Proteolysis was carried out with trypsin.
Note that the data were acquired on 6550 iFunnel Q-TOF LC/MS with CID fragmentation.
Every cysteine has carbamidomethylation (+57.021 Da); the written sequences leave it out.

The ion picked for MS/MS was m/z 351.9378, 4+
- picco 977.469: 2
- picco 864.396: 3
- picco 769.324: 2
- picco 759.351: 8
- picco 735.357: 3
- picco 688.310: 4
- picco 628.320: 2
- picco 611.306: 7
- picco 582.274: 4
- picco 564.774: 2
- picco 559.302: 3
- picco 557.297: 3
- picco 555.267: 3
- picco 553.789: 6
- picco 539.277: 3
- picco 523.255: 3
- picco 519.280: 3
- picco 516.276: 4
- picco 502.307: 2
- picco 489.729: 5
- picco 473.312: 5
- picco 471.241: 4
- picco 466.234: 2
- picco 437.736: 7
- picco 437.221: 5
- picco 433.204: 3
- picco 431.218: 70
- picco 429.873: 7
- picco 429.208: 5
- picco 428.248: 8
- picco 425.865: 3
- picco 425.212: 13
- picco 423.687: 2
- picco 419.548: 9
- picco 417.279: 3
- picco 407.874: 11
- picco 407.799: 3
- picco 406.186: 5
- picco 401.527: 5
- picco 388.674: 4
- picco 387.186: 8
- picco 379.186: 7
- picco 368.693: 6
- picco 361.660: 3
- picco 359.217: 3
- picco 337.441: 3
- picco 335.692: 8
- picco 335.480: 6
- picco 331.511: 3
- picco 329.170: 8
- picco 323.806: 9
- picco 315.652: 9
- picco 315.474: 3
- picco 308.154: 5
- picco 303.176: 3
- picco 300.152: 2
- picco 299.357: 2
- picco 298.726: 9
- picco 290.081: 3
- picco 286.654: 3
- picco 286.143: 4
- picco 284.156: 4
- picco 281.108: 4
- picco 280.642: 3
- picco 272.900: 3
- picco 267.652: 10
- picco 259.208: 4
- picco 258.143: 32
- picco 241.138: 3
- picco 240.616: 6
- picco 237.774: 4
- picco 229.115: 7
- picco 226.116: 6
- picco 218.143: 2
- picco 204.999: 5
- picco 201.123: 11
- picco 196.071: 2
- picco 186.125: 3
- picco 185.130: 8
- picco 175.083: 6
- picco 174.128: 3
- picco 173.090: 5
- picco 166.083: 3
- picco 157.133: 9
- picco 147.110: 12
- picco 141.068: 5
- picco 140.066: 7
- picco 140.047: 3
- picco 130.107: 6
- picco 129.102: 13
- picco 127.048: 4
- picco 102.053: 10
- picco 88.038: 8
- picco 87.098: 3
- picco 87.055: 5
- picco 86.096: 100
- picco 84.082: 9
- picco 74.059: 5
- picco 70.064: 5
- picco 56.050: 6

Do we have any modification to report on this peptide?
None to report.

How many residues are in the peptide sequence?
A total of 12 residues.

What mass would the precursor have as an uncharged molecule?
1403.722 Da, calculated as (m/z − 1.00728) × 4.

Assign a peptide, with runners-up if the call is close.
{"LADKLESDEKEK": "98%"}

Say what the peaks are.
74.059 -> y1++ | 84.082 -> immonium K-NH3 | 86.096 -> immonium L/I | 87.098 -> immonium L/I 13C | 88.038 -> immonium D | 129.102 -> y1-H2O | 157.133 -> a2 | 185.130 -> b2 | 258.143 -> y2-H2O | 300.152 -> b3 | 335.692 -> b6++ | 387.186 -> internal-EKE | 428.248 -> b4 | 431.218 -> y11+++ | 516.276 -> y4-NH3 | 735.357 -> y6 | 864.396 -> y7 | 977.469 -> y8